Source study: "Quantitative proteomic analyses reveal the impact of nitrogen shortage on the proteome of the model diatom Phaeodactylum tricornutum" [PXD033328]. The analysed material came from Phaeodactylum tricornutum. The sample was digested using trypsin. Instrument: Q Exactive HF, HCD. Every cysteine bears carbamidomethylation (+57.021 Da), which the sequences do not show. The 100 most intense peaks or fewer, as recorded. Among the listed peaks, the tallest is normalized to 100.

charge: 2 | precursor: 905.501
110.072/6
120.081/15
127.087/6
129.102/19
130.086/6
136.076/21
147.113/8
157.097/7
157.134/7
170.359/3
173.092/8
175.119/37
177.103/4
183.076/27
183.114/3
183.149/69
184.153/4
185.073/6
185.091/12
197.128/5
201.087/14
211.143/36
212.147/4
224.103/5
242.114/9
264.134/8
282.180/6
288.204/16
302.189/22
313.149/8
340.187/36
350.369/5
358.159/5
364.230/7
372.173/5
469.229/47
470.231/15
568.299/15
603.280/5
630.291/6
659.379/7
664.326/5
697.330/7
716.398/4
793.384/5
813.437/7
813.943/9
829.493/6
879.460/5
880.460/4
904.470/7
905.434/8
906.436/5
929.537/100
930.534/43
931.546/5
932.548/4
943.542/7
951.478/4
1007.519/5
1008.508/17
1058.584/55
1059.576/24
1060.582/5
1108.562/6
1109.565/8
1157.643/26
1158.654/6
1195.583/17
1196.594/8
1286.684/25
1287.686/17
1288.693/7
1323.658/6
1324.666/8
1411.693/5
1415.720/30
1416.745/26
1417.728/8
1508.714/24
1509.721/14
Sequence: AIPIEEVEPTSEIVKR (secure, 99%)
Mods: none
Chemical formula: C80H136N20O27
Calculated monoisotopic mass: 1808.9884 Da
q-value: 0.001
Source protein: glutamate synthase (ferredoxin) (GltX, B7GAZ5)
Position in protein: 950-965
Neutral mass: 1808.987 Da
Order taken from the database: A1-I2, P9-K15
Marked peaks: 929.537 (y8), 1058.584 (y9), 469.229 (internal PIEE), 930.534 (y8+i), 175.119 (y1), 340.187 (internal PIE), 1415.720 (y12), 1157.643 (y10), 1286.684 (y11), 1287.686 (y11+i), 470.231 (internal PIEE+i), 568.299 (internal PIEEV), 813.943 (y14^2+i), 813.437 (y14^2), 1288.693 (y11+2i), 157.134 (a2), 1158.654 (y10+i), 282.180 (b3), 358.159 (internal EEV), 372.173 (internal IEE)